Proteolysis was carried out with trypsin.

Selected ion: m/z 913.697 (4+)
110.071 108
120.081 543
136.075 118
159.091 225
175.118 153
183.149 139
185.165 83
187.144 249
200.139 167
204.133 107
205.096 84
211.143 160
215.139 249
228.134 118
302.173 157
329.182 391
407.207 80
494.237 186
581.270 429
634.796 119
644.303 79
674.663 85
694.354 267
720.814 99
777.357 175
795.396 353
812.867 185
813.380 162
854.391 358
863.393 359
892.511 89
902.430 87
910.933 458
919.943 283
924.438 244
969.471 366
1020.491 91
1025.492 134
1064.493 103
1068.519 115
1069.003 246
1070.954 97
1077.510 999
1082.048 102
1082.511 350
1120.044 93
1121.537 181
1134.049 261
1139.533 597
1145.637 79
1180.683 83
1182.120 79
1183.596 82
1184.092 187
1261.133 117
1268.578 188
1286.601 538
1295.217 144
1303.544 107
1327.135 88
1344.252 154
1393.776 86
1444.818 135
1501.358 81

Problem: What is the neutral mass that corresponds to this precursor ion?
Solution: In daltons, 3650.759, from (m/z − 1.00728) × 4.

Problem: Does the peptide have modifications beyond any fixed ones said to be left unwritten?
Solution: None.

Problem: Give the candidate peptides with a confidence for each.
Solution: NGIEHMDYTIEHLATLVTDLVFGGTETLSSTMR (prob. 99%)

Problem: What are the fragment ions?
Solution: 1077.510 b19^2, 1139.533 y11, 120.081 imm F, 1286.601 y12, 910.933 b16-H2O^2, 581.270 y5, 969.471 b17^2, 863.393 b15^2, 854.391 b15-H2O^2, 795.396 y7, 1082.511 y10, 919.943 b16^2, 694.354 y6, 1134.049 b20^2, 215.139 int. TI, 187.144 int. TI-CO, 1069.003 b19-NH3^2, 924.438 y8, 1268.578 y12-H2O, 1184.092 b21^2 iso1, 494.237 y4, 812.867 b14^2, 777.357 b13^2, 302.173 int. TLS, 175.118 y1, 1025.492 y9, 634.796 y12-H2O^2, 136.075 imm Y, 110.071 imm H, 1064.493 y10-H2O, 720.814 b12^2, 205.096 int. FG, 1183.596 b21^2, 407.207 y3

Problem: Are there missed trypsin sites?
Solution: None.

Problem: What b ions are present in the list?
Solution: b12, b13, b14, b15, b16, b17, b19, b20 and b21.